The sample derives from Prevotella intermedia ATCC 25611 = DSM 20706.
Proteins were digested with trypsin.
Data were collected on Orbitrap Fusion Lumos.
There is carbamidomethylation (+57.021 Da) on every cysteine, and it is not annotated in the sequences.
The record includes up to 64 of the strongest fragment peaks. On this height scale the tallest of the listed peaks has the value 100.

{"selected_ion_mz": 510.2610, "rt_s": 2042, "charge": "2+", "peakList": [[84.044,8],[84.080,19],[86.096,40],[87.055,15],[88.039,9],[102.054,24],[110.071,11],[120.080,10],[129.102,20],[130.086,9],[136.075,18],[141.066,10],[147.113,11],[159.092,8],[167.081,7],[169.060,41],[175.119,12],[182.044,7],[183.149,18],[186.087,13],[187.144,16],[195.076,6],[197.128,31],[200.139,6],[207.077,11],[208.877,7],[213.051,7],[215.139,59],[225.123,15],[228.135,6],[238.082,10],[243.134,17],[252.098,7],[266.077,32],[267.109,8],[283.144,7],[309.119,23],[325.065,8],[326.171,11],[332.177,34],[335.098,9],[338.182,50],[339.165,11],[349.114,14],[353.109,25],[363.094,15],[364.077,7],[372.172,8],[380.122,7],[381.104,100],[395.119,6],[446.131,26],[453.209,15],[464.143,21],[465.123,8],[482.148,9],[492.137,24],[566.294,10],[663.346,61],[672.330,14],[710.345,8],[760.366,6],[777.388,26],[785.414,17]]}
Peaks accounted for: 175.12 y1; 338.18 y2; 453.21 y3; 566.29 y4; 663.35 y5; 332.18 y5++; 777.39 y6; 243.13 b2; 760.37 y6-NH3; 225.12 b2-H2O; 339.17 b3-H2O; 102.05 a1; 215.14 a2; 326.17 internal PID; 84.04 immonium E-H2O; 86.10 immonium L/I; 87.06 immonium N; 88.04 immonium D; 136.08 immonium Y
Interpretation: ELNPIDYR [0.99]
Formula: C45H70N12O15 | Precursor error: -0.9 ppm | Matched intensity: 39% | Backbone bonds with an ion: 6 of 7 | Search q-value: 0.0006 | Organism: Prevotella intermedia | Neutral mass: 1018.507 Da | Residues the ladder does not order: E1-L2